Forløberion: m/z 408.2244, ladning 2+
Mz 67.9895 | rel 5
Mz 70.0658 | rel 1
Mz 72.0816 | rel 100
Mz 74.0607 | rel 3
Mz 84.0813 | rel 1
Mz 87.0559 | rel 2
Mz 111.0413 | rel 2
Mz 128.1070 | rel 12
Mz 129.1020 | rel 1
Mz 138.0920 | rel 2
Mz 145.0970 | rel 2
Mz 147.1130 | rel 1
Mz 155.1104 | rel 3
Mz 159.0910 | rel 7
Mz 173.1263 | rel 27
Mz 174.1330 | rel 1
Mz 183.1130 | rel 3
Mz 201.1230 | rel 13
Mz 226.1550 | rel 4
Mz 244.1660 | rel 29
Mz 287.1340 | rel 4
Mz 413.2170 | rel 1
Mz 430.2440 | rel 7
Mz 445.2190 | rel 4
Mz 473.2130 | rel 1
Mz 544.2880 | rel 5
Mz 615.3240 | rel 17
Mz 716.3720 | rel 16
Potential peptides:
  VTANWPK, 0.99
Modifications: none
Explained intensity: 89%
Cleavages seen: 6 of 6
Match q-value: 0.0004
Residues whose order the peaks leave open: none
Peak assignments: 72.0816 is imm V; 244.1660 is y2; 173.1263 is a2; 615.3240 is y5; 716.3720 is y6; 201.1230 is b2; 159.0910 is imm W; 430.2440 is y3; 544.2880 is y4; 287.1340 is internal-TAN; 226.1550 is y2-H2O; 183.1130 is b2-H2O; 74.0607 is imm T; 87.0559 is imm N; 147.1130 is y1; 473.2130 is internal-TANW; 70.0658 is imm P; 84.0813 is imm K-NH3; 129.1020 is y1-H2O; 413.2170 is y3-NH3

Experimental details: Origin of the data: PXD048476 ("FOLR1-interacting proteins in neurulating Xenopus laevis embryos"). Material from Xenopus laevis was analysed. The digest was prepared with trypsin. Run on Q Exactive.